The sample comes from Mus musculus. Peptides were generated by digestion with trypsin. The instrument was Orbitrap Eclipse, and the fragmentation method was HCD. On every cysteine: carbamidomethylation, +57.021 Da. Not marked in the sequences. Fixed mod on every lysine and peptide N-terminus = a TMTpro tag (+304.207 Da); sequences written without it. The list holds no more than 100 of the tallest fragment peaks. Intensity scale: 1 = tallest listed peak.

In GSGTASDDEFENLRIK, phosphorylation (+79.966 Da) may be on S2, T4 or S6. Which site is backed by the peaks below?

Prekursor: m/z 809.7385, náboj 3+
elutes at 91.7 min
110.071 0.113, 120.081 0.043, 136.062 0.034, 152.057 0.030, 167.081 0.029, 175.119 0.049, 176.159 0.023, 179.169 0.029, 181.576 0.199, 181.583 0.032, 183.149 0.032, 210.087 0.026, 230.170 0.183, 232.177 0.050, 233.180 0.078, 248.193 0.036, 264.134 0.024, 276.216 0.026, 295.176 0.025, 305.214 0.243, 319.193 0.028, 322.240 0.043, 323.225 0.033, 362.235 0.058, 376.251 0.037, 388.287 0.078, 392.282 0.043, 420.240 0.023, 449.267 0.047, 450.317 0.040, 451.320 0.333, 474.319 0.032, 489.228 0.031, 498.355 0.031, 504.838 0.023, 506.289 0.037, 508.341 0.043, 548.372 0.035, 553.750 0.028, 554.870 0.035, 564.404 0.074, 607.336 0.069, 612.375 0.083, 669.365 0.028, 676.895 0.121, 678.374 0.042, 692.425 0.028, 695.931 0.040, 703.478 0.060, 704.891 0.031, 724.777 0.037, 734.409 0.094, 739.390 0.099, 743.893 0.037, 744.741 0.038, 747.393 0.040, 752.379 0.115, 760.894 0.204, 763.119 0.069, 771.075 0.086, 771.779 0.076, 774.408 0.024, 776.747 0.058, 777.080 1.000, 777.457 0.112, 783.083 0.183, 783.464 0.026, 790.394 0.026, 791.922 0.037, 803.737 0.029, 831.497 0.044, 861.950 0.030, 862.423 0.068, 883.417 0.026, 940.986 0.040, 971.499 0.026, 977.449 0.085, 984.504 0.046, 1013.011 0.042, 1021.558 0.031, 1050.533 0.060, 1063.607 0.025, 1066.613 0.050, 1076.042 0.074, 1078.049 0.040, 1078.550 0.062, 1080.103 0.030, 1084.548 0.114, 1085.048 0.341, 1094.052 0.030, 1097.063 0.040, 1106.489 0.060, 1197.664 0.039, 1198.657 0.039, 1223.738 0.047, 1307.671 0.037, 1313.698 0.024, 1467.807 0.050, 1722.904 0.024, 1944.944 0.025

S6 fits b4 at 607.336 and b5 at 678.374; the alternative, T4, fails to. Evidence: b2 at 449.267, b4 at 607.336 and b5 at 678.374. Fits S6. Does not fit S2. The site is S6: GSGTAS(ph)DDEFENLRIK.

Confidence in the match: confident, 99%
Explained peaks: y1 (451.320), y2 (564.404), y5²⁺ (474.319), y7 (1223.738), y7²⁺ (612.375), y8²⁺ (676.895), y9 (1467.807), y9²⁺ (734.409), y10²⁺ (791.922), b1 (362.235), b2 (449.267), b3 (506.289), b4 (607.336), b5 (678.374), y3-NH3 (703.478), y12-H3PO4 (1722.904), y12-H3PO4²⁺ (861.950), y14-H3PO4²⁺ (940.986), y15-H3PO4²⁺ (984.504), b6-H3PO4 (747.393), b7-H3PO4 (862.423), b8-H3PO4 (977.449), b9-H3PO4 (1106.489), b14-H3PO4²⁺ (883.417), parent-H3PO4³⁺ (777.080), parent-H2O³⁺ (803.737), immonium F (120.081), cleaved tag (305.214)